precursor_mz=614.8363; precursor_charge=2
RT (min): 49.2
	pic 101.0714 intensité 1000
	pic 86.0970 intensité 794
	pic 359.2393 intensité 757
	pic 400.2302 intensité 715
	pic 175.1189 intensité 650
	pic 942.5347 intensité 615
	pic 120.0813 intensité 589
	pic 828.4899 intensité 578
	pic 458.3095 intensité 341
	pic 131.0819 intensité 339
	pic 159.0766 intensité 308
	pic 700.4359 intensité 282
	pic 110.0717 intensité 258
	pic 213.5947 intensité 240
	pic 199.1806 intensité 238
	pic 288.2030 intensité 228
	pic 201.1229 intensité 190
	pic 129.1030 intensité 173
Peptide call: SAQNQELVALR (prob. 0.99)
Modified residues: none | Calculated monoisotopic mass: 1227.6571 Da | Mass error: +0.7 ppm | Explained intensity: 71% | Bonds covered: 8 of 10 | Protein: Chromosome segregation protein SMC (smc, A0ACD4B1L5)
Ion assignments: y1+ +R = 175.1189 | y2+ +L = 288.2030 | y3+ +A = 359.2393 | y4+ +V = 458.3095 | y6+ +EL = 700.4359 | y7+ +Q = 828.4899 | y8+ +N = 942.5347 | b2+ +SA = 159.0766 | a2+ = 131.0819 | Imm-L/I = 86.0970 | Imm-Q = 101.0714

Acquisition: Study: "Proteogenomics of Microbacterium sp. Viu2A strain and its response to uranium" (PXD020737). The sample analysed here came from Microbacterium sp. Shotgun proteomics of the bacterium Microbacterium sp. Viu2A exposed to 10 µM uranyl nitrate versus an unexposed control. Cells were sampled 30 min, 4 h and 24 h after exposure, and proteins were identified against a database derived from the strain's complete genome. The digest was prepared with trypsin. Acquisition instrument: Q Exactive HF.